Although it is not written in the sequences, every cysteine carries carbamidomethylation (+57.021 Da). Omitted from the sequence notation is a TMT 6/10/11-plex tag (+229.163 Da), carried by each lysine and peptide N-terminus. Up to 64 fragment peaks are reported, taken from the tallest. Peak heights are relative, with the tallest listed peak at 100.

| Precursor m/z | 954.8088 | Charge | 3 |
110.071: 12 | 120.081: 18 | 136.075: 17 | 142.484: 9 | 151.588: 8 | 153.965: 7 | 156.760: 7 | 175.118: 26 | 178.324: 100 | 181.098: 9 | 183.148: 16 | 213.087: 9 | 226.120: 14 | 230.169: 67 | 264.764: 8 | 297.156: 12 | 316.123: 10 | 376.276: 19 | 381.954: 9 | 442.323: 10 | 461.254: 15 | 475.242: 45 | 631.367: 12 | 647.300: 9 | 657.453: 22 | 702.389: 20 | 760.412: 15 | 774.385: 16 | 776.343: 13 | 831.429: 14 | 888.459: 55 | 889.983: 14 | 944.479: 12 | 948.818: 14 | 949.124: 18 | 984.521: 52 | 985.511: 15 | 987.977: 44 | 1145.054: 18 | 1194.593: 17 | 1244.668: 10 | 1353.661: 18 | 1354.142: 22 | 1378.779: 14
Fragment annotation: 175.118: y1 +R | 475.242: y3 +NW | 776.343: y5 +WD | 831.429: y10 2+ | 944.479: y12 2+ +PE | 987.977: y13 2+ +S | 1145.054: y17 2+ | 461.254: b3 +SGS | 631.367: b5 +IG | 702.389: b6 +A | 888.459: b8 +AD | 1194.593: b18 2+ | 985.511: b15-H2O 2+ | 948.818: precursor-H2O 3+ | 949.124: precursor-NH3 3+ | 230.169: whole tag
Possible sequences:
* SGSIGAADSPENWEKVWDNWR, probability 99%
Formula: C122[13C]8H190N32[15N]2O39 | Precursor mass error: -3.2 ppm | Explained intensity: 45% | Cleavages seen: 10 of 20 | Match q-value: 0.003 | Stretches of unproven order: S1-S3, A7-D8, P10-E11, N12-V16, W17-D18, N19-W20

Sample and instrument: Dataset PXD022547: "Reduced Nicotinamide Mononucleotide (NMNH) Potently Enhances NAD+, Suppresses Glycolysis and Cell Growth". Sampled organism(s): Homo sapiens. Sample details: material: cultured cells. Proteins were subjected to digestion with trypsin. Instrument: Orbitrap Fusion Lumos; fragmentation: HCD.